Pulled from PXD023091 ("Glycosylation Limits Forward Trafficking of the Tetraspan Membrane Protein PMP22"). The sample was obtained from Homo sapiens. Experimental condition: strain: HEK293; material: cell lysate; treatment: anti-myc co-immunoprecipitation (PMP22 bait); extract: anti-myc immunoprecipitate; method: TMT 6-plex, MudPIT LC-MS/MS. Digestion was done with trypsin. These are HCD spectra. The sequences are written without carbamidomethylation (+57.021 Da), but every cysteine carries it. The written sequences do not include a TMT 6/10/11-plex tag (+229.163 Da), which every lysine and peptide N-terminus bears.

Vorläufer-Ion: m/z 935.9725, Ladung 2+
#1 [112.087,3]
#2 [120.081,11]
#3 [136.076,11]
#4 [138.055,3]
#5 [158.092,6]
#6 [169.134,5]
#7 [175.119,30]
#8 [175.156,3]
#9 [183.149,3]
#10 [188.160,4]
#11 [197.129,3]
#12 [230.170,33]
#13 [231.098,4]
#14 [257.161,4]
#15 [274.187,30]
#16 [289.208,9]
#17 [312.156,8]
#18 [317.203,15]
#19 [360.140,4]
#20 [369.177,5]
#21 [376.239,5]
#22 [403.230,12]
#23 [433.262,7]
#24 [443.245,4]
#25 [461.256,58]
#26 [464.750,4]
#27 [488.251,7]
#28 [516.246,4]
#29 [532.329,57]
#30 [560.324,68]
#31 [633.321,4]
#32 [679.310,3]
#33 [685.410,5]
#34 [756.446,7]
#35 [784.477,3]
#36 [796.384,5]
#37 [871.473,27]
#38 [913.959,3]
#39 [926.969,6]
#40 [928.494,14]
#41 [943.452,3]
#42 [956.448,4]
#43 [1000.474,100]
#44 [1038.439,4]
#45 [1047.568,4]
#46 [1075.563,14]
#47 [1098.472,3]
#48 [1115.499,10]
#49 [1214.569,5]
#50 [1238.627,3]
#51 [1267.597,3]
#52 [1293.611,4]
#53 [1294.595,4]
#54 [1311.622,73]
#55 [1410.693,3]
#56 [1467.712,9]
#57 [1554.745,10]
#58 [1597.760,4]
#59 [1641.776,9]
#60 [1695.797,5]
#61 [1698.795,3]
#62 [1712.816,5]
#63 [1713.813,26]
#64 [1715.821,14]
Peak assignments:
- 175.12: y1+
- 274.19: y2+
- 403.23: y3+
- 633.32: y5+
- 796.38: y6+
- 943.45: y7+
- 1000.47: y8+
- 1115.50: y9+
- 1214.57: y10+
- 1311.62: y11+
- 1410.69: y12+
- 1467.71: y13+
- 1554.75: y14+
- 317.20: b1+
- 461.26: b3+
- 560.32: b4+
- 756.45: b6+
- 871.47: b7+
- 928.49: b8+
- 1075.56: b9+
- 1238.63: b10+
- 1597.76: b13+
- 158.09: y1-NH3+
- 257.16: y2-NH3+
- 1098.47: y9-NH3+
- 1293.61: y11-H2O+
- 1294.60: y11-NH3+
- 443.25: b3-H2O+
- 289.21: a1+
- 376.24: a2+
- 433.26: a3+
- 532.33: a4+
- 1047.57: a9+
- 926.97: precursor-H2O++
- 169.13: internal VP-CO
- 197.13: internal VP
- 231.10: internal TE
- 312.16: internal PVD
- 360.14: internal TEE
- 369.18: internal PVDG
- 516.25: internal PVDGF
- 679.31: internal PVDGFY
- 112.09: immonium R-NH3
- 120.08: immonium F
- 136.08: immonium Y
- 230.17: tag ion
First choice: SSGVPVDGFYTEEVR - 99%
Monoisotopic mass: 1869.9311 Da
Explained intensity: 87%
From protein: Cancer-related nucleoside-triphosphatase (NTPCR, Q9BSD7)
Location: 28-42
Order taken from the database: T11-E12